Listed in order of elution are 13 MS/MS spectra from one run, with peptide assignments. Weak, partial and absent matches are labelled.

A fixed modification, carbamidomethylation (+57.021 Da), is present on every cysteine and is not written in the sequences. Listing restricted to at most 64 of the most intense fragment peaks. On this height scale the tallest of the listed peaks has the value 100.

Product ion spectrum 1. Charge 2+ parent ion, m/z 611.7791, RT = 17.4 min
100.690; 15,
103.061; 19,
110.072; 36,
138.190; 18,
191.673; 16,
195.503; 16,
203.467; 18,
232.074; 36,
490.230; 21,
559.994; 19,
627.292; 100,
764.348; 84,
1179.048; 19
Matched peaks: 490.230 = y4, 627.292 = y5, 764.348 = y6, 232.074 = b2, 110.072 = imm(H)
Putative IDs:
  ACNIHHNNSR	90%
PTMs: only the fixed ones
Molecular formula: C47H75N21O16S
Theoretical neutral mass: 1221.5421 Da
Precursor mass error: +1.2 ppm
Bonds covered: 4 of 9
Residues the ladder does not order: A1-C2, N3-I4, N7-R10

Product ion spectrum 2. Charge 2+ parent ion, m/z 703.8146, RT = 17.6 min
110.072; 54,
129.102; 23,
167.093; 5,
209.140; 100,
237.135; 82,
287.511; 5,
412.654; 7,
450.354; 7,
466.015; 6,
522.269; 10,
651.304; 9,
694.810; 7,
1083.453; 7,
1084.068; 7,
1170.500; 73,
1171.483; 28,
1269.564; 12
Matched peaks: 522.269 = y4, 651.304 = y5, 1083.453 = y9, 1170.500 = y10, 1269.564 = y11, 237.135 = b2, 129.102 = y1-H2O, 209.140 = a2, 694.810 = prec-H2O++, 110.072 = imm(H)
Putative IDs:
  HVSSETDESCKK	90%
PTMs: only the fixed ones
Molecular formula: C55H91N17O24S
Theoretical neutral mass: 1405.6144 Da
Precursor mass error: +0.2 ppm
Bonds covered: 5 of 11
Residues the ladder does not order: S4-D7, S9-K12

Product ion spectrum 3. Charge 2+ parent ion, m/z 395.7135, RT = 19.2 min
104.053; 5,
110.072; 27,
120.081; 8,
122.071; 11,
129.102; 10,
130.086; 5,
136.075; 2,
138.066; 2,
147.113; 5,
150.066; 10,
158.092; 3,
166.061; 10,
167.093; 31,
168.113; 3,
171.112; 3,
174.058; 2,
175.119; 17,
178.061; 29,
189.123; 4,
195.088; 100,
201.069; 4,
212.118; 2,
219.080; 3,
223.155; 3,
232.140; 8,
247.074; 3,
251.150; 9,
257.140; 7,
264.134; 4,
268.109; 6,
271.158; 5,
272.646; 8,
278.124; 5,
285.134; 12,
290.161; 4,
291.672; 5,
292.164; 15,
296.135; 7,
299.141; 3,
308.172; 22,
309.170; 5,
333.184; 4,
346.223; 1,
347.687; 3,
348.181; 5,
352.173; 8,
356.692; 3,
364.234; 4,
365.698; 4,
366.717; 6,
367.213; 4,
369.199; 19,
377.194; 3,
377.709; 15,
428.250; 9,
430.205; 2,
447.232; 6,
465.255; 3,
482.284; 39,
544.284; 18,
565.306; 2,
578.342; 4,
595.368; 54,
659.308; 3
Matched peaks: 175.119 = y1, 232.140 = y2, 447.232 = y4, 158.092 = y1-NH3, 430.205 = y4-NH3
Putative IDs:
  KSQSQGR	30%
  KQSNTGR	25%
Probably mixed in: GHLIHGR (2+), giving 195.088 = b2, 308.172 = b3, 369.199 = y3, 482.284 = y4, 595.368 = y5

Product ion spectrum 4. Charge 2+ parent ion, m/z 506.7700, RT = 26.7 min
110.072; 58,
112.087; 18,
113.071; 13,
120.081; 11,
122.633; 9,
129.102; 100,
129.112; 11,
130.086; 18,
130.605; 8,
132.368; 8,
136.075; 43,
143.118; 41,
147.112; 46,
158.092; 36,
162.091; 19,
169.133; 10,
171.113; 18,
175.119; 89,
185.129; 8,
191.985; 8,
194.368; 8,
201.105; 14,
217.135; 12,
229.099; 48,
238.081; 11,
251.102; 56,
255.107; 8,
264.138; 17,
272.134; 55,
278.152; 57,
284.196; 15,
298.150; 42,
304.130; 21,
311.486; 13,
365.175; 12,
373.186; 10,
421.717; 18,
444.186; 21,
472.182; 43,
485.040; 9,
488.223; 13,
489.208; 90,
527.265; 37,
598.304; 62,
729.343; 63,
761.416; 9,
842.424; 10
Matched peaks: 175.119 = y1, 527.265 = y4, 264.138 = y4++, 598.304 = y5, 729.343 = y6, 365.175 = y6++, 842.424 = y7, 421.717 = y7++, 171.113 = b2, 284.196 = b3, 158.092 = y1-NH3, 373.186 = y3-NH3, 143.118 = a2, 110.072 = imm(H), 112.087 = imm(R-NH3), 129.112 = imm(R)
Putative IDs:
  GLLMAHSQR	98%
PTMs: none
Molecular formula: C42H73N15O12S
Theoretical neutral mass: 1011.5284 Da
Precursor mass error: -2.9 ppm
Bonds covered: 5 of 8
Residues the ladder does not order: G1-L2, H6-Q8

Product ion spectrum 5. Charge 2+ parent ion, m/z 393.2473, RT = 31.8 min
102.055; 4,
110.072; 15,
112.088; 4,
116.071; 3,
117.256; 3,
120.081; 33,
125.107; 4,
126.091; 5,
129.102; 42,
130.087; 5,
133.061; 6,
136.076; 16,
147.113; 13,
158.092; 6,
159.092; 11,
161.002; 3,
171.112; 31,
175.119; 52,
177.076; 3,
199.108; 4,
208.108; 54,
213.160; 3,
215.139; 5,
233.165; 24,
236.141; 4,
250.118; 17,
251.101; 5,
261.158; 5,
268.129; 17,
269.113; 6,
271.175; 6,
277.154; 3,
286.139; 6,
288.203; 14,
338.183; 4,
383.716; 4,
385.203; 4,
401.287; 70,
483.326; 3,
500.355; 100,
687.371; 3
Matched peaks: 175.119 = y1, 288.203 = y2, 401.287 = y3, 500.355 = y4, 199.108 = b2, 286.139 = b3, 385.203 = b4, 158.092 = y1-NH3, 271.175 = y2-NH3, 483.326 = y4-NH3, 268.129 = b3-H2O, 171.112 = a2, 213.160 = internal-VL, 112.088 = imm(R-NH3)
Putative IDs:
  PTSVLLR	75%

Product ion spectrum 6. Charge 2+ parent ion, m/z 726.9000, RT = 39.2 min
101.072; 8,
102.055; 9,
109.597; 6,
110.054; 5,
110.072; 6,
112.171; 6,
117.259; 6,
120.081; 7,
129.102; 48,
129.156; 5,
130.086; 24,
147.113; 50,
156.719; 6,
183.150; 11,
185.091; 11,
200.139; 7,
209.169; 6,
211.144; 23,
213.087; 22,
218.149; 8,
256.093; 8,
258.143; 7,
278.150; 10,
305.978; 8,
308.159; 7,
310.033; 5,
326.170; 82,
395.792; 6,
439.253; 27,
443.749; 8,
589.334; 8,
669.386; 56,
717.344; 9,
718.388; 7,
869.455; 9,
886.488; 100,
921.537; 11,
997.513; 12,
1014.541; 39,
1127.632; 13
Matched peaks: 147.113 = y1, 278.150 = y2, 886.488 = y8, 443.749 = y8++, 1014.541 = y9, 1127.632 = y10, 669.386 = y12++, 213.087 = b2, 326.170 = b3, 439.253 = b4, 129.102 = y1-H2O, 130.086 = y1-NH3, 869.455 = y8-NH3, 997.513 = y9-NH3, 308.159 = b3-H2O, 185.091 = a2, 718.388 = prec-NH3++, 183.150 = internal-PL-CO, 211.144 = internal-PL, 101.072 = imm(Q)
Putative IDs:
  DPLLQPGRGQIMK	99%
PTMs: none
Molecular formula: C63H109N19O18S
Theoretical neutral mass: 1451.7919 Da
Precursor mass error: -4.4 ppm
Bonds covered: 7 of 12
Residues the ladder does not order: P6-I11

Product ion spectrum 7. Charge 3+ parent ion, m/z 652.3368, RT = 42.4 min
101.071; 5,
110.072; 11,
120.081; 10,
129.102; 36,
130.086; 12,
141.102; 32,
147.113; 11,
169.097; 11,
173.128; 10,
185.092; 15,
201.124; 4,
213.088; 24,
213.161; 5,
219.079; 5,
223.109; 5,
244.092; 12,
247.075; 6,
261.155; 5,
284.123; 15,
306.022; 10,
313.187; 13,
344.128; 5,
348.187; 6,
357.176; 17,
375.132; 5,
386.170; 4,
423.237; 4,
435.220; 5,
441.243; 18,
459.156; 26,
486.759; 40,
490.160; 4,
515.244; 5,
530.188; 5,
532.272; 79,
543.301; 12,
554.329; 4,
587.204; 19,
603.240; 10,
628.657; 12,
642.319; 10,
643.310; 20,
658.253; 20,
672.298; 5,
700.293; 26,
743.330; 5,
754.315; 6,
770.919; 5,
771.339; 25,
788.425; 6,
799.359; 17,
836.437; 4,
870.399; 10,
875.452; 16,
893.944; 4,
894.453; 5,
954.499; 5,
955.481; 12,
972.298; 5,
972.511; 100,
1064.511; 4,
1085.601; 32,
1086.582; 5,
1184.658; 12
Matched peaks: 147.113 = y1, 261.155 = y2, 348.187 = y3, 435.220 = y4, 532.272 = y5, 788.425 = y7, 875.452 = y8, 972.511 = y9, 486.759 = y9++, 1085.601 = y10, 543.301 = y10++, 1184.658 = y11, 770.919 = y14++, 836.437 = y15++, 893.944 = y16++, 628.657 = y17+++, 169.097 = b2, 284.123 = b3, 530.188 = b5, 658.253 = b6, 771.339 = b7, 870.399 = b8, 129.102 = y1-H2O, 130.086 = y1-NH3, 515.244 = y5-NH3, 642.319 = y6-H2O, 643.310 = y6-NH3, 954.499 = y9-H2O, 955.481 = y9-NH3, 754.315 = b7-NH3, 141.102 = a2, 185.092 = internal-PS, 213.088 = internal-PD, 213.161 = internal-LV, 219.079 = internal-DM-CO, 244.092 = internal-DQ, 247.075 = internal-DM, 313.187 = internal-PSK, 344.128 = internal-PDM, 357.176 = internal-DQL, 375.132 = internal-MDQ, 386.170 = internal-PSSN, 441.243 = internal-PSKQ, 459.156 = internal-PDMD, 490.160 = internal-DMDQ, 700.293 = internal-PDMDQL, 101.071 = imm(Q), 894.453 = y16++ isotope
Putative IDs:
  APDMDQLVLPSKQPSSNK	99%
PTMs: none
Molecular formula: C83H139N23O29S
Theoretical neutral mass: 1953.9830 Da
Precursor mass error: +2.9 ppm
Bonds covered: 16 of 17
Residues the ladder does not order: K12-Q13

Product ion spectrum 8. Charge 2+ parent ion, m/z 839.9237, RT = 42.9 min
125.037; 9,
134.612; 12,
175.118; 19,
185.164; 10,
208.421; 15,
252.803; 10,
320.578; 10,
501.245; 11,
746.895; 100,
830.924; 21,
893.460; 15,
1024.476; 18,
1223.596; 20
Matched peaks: 175.118 = y1, 893.460 = y8, 1024.476 = y9, 1223.596 = y11, 746.895 = y13++, 830.924 = prec-H2O++
Putative IDs:
  ADRLAQMSICSSLAR	90%
PTMs: only the fixed ones
Molecular formula: C67H119N23O23S2
Theoretical neutral mass: 1677.8291 Da
Precursor mass error: +2.3 ppm
Bonds covered: 5 of 14
Residues the ladder does not order: A1-D2, R3-L4, A5-Q6, S8-A14

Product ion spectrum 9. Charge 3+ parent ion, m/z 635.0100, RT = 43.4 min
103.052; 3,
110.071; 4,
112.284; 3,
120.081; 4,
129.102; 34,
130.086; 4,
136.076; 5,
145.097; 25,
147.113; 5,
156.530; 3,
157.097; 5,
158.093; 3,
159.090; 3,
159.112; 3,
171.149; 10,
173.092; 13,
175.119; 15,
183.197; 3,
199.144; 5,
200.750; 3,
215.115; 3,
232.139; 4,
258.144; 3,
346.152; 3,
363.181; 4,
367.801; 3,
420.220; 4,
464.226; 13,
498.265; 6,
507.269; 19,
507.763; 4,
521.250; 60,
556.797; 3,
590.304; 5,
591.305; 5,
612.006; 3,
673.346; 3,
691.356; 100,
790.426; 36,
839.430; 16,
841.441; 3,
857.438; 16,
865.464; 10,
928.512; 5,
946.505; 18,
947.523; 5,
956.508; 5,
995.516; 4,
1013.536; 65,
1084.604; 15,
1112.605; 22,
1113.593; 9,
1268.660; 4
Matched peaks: -
Putative IDs: unknown

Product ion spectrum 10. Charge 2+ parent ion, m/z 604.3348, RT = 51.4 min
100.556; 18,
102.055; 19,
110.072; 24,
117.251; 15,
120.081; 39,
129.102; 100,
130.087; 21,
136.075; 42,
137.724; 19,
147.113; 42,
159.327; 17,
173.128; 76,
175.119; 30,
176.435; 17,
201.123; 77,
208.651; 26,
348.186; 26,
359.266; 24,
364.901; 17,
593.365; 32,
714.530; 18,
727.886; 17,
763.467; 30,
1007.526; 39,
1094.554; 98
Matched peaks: 147.113 = y1, 359.266 = y3, 593.365 = y5, 763.467 = y7, 1007.526 = y9, 1094.554 = y10, 201.123 = b2, 129.102 = y1-H2O, 130.087 = y1-NH3, 173.128 = a2, 102.055 = imm(E), 136.075 = imm(Y)
Putative IDs:
  ISDEGIAYLVK	90%
PTMs: none
Molecular formula: C55H90N12O18
Theoretical neutral mass: 1206.6496 Da
Precursor mass error: +4.5 ppm
Bonds covered: 6 of 10
Residues the ladder does not order: D3-E4, G5-I6, A7-Y8, L9-V10

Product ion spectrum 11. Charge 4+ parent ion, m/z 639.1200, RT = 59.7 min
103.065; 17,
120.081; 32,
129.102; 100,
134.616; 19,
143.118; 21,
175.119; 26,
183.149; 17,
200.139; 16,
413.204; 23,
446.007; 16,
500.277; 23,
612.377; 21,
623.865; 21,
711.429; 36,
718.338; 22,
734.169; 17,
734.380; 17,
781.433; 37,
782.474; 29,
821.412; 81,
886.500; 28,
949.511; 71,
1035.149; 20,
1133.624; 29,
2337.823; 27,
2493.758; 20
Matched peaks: 175.119 = y1, 734.380 = y6, 821.412 = y7, 949.511 = y8, 1133.624 = y10, 623.865 = y11++, 781.433 = y14++, 886.500 = y16++, 612.377 = b6, 711.429 = b7, 782.474 = b8, 143.118 = a2, 200.139 = internal-AK, 413.204 = internal-PISD, 120.081 = imm(F)
Putative IDs:
  VAAKLEVAPISDIIAIKSPDTFVR	90%
PTMs: none
Molecular formula: C117H197N29O34
Theoretical neutral mass: 2552.4578 Da
Precursor mass error: -2.7 ppm
Bonds covered: 10 of 23
Residues the ladder does not order: V1-E6, P9-I10, S11-I13, A15-I16, P19-V23

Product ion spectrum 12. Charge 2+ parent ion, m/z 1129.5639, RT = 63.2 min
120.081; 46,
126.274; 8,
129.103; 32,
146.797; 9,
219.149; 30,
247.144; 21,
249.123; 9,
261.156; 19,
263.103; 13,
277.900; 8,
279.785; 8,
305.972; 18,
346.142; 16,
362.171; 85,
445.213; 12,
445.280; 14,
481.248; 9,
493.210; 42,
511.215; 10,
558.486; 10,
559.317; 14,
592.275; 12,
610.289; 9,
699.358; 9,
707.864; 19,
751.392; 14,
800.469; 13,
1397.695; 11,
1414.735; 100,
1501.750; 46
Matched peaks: 261.156 = y2, 445.280 = y4, 559.317 = y5, 800.469 = y7, 1414.735 = y12, 707.864 = y12++, 1501.750 = y13, 751.392 = y13++, 247.144 = b2, 362.171 = b3, 610.289 = b5, 129.103 = y1-H2O, 1397.695 = y12-NH3, 699.358 = y12-NH3++, 592.275 = b5-H2O, 219.149 = a2, 249.123 = internal-FT, 263.103 = internal-FD, 511.215 = internal-FDFT, 120.081 = imm(F)
Putative IDs:
  VFDFTFSPEEMKQLNALNK	99%
PTMs: none
Molecular formula: C103H156N24O31S
Theoretical neutral mass: 2257.1089 Da
Precursor mass error: +1.9 ppm
Bonds covered: 9 of 18
Residues the ladder does not order: V1-F2, F4-T5, P8-K12, Q13-L14, A16-L17, N18-K19

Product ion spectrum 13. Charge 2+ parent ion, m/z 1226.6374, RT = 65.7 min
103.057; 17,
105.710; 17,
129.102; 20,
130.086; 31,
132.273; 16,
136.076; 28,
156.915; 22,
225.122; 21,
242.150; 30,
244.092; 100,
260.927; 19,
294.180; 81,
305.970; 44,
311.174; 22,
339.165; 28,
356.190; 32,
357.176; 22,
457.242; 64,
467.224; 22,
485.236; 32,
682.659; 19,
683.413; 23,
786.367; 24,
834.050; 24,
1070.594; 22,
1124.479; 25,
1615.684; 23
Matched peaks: 294.180 = y2, 457.242 = y3, 683.413 = y5, 244.092 = b2, 357.176 = b3, 485.236 = b4, 129.102 = y1-H2O, 130.086 = y1-NH3, 339.165 = b3-H2O, 467.224 = b4-H2O, 242.150 = internal-LQ, 356.190 = internal-NLQ, 136.076 = imm(Y)
Putative IDs:
  ENLQLNQETEAIKEELLYFK	90%
PTMs: none
Molecular formula: C110H174N26O37
Theoretical neutral mass: 2451.2533 Da
Precursor mass error: +2.8 ppm
Bonds covered: 6 of 19
Residues the ladder does not order: E1-N2, L5-E15, F19-K20

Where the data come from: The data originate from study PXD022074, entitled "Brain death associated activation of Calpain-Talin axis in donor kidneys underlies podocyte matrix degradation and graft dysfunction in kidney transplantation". Sample: Homo sapiens. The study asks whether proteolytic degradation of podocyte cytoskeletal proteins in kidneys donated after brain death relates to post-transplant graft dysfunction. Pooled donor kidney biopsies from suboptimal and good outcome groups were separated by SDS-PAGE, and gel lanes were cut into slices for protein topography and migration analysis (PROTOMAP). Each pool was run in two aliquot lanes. Recorded for this sample: run type: fraction series; material: kidney cortex biopsy, pooled; fraction: gel slice 16. For digestion, trypsin was used. Measurements were performed with Q Exactive HF as the instrument.